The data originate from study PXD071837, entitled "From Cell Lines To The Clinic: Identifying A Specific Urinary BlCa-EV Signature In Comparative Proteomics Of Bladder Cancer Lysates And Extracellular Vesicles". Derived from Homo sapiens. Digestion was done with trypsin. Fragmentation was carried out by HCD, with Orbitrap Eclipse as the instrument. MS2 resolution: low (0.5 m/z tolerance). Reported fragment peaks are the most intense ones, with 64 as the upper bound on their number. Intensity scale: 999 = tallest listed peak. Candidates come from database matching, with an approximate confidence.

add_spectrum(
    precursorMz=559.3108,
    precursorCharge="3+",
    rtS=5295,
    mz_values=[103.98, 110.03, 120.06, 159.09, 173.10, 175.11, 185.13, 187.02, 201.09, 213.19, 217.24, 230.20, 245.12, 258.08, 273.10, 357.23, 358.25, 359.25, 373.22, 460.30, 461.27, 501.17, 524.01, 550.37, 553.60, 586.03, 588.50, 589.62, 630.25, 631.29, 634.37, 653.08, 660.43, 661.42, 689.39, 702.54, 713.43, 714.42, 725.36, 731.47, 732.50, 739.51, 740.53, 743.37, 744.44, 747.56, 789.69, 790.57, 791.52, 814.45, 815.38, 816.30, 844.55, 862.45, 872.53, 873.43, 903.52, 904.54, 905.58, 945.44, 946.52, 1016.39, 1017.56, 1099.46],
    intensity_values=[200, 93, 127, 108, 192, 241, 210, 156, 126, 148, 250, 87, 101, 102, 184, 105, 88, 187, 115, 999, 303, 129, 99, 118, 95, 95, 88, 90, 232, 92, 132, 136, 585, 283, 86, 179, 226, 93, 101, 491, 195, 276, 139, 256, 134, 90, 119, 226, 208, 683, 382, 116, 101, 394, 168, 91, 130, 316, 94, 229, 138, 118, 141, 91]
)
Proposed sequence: ATEGATVTLQC[Carbamidomethyl]KLRK
Certainty: moderate
Measured neutral mass: 1674.911 Da
Peak identities: 173.10 is b2; 359.25 is b4; 524.01 is y8++; 553.60 is precursor-H2O+++; 630.25 is b7; 631.29 is b7 iso1; 731.47 is b8; 732.50 is b8 iso1; 814.45 is y6-H2O; 815.38 is y6-H2O iso1; 844.55 is b9; 945.44 is y7; 946.52 is y7 iso1